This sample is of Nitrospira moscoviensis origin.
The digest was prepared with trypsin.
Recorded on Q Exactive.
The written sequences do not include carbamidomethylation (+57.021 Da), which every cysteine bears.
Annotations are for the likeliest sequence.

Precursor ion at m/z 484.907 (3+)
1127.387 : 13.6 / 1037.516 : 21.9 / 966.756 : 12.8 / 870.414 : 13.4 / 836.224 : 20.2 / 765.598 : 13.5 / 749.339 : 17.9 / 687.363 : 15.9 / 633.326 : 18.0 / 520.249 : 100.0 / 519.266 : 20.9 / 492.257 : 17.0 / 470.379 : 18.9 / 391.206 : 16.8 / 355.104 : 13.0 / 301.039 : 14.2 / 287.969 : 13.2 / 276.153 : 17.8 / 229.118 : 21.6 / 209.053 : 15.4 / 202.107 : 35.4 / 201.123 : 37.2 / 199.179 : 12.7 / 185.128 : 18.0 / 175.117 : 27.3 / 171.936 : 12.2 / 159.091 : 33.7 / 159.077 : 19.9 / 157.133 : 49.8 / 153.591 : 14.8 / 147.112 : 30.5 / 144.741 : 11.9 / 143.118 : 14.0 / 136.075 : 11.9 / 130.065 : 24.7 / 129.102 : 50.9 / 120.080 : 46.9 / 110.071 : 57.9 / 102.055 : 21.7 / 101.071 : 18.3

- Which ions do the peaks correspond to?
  {"b4": 520.249, "y1-H2O": 129.102, "imm. W": 159.091, "y1": 147.112, "y2-NH3^2": 130.065, "imm. E": 102.055, "b5": 633.326, "y6": 749.339, "y2": 276.153, "b3": 391.206, "imm. Y": 136.075}

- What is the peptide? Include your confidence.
  RAYEIASEWAEK
Estimated probability: 99%
Runners-up: n/a